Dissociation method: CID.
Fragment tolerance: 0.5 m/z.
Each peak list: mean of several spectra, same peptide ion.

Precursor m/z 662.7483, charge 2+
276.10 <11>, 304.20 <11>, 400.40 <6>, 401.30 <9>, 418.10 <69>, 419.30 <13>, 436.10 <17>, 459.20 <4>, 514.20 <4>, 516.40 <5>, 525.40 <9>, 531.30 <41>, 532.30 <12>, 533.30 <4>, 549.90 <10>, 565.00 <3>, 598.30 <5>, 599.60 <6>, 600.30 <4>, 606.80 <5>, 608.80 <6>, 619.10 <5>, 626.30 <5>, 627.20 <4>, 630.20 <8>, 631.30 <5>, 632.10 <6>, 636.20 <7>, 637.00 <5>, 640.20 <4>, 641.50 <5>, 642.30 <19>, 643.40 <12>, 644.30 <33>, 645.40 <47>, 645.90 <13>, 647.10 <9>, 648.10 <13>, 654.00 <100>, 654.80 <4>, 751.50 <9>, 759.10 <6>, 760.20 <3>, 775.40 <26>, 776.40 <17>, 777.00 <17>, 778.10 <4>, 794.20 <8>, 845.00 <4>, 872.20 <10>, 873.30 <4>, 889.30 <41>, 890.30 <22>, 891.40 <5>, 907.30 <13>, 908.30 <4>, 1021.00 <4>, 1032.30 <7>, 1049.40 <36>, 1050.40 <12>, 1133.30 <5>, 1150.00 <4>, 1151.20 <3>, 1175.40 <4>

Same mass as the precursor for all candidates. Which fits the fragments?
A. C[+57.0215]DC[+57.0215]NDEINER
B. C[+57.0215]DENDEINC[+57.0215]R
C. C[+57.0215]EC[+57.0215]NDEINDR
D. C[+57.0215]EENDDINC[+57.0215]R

A, peptide C[+57.0215]DC[+57.0215]NDEINER. Compare the matched b and y ions: 14 for A, 4 for B, 2 for C and 4 for D.

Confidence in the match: 0.99
Explained peaks: 654.00: parent-H2O++ | 418.10: b3-H2O or y3 | 531.30: y4 | 889.30: y7 or b7-H2O | 1049.40: y8 | 775.40: y6 | 642.30: y5-H2O | 436.10: b3 | 776.40: y6 M+1 | 648.10: b5-NH3 | 907.30: b7 | 532.30: y4 M+1 | 1050.40: y8 M+1 | 304.20: y2 | 276.10: b2 | 525.40: y8++ | 794.20: b6 | 1133.30: b9-NH3 | 908.30: b7 M+1 | 514.20: y4-NH3